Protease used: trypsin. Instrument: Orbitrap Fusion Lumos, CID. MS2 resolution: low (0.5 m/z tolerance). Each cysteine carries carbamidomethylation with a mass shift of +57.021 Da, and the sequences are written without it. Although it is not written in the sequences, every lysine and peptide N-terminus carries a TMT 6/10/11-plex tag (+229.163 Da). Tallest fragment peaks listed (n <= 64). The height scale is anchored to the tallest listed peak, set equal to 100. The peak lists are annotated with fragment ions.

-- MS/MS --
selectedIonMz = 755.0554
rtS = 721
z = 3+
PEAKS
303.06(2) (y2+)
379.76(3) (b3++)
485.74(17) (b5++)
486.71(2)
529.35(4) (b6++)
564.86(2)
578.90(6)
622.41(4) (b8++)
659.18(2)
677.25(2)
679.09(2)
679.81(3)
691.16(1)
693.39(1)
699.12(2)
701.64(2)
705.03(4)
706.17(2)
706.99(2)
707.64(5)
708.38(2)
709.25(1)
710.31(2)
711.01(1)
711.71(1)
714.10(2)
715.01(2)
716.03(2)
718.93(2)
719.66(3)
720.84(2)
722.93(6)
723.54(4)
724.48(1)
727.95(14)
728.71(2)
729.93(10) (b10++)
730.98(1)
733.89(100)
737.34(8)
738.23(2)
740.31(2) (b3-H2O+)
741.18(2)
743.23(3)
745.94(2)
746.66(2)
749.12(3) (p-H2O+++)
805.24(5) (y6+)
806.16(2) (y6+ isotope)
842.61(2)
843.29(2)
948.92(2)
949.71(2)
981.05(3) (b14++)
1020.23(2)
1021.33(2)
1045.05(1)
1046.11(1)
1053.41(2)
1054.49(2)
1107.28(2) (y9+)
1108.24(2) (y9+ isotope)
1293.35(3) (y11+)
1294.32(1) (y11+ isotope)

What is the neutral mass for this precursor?
Subtract 1.00728 from the m/z and multiply the result by 3: 2262.144 Da.

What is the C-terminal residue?
The residue is arginine (R).

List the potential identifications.
KGNPDSVSNTPEM(+15.99)EQR (confident, 99%)

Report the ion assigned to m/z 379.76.
What appears at m/z 379.76 is b3++, namely the first 3 residues (KGN), charge 2+.

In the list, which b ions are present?
b3, b5, b6, b8, b10 and b14.